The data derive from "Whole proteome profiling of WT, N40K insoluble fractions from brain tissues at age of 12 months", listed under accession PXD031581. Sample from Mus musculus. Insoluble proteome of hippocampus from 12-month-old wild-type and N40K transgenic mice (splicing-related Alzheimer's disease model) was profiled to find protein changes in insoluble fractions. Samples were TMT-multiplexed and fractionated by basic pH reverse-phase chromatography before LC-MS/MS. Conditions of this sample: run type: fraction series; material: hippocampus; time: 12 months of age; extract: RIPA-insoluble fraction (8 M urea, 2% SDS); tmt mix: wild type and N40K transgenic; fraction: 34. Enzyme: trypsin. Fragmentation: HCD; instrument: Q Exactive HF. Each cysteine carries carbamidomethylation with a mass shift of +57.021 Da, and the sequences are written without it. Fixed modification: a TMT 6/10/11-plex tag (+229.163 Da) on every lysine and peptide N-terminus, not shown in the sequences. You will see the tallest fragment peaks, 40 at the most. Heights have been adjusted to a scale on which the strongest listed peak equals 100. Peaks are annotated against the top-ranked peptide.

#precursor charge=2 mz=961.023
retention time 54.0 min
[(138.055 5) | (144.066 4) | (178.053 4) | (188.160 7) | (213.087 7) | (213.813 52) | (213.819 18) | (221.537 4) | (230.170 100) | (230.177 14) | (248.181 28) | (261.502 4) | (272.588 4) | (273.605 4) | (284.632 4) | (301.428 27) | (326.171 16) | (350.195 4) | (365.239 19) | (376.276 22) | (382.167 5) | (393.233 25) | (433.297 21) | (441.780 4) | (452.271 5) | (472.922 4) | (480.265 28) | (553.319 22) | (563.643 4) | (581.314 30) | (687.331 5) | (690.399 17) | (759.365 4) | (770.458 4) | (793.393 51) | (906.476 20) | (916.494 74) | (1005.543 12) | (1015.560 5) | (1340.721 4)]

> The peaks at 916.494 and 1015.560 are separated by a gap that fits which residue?
The gap equals 99.066 and corresponds to valine (V), which has a residue mass of 99.068.

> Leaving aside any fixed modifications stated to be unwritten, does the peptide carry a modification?
No, none.

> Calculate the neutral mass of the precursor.
Neutral mass = 2 × (m/z − 1.00728) = 1920.031 Da.

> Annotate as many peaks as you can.
  213.087 internal PD
  230.170 tag ion
  326.171 internal PDL
  365.239 a1
  376.276 y1
  393.233 b1
  433.297 y2
  452.271 a2
  480.265 b2
  553.319 a3
  581.314 b3
  690.399 y5
  793.393 b5
  906.476 b6
  916.494 y7
  1005.543 b7
  1015.560 y8
  1340.721 y11

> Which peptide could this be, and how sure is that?
YSTPDLVPEGAEGK, probability 99%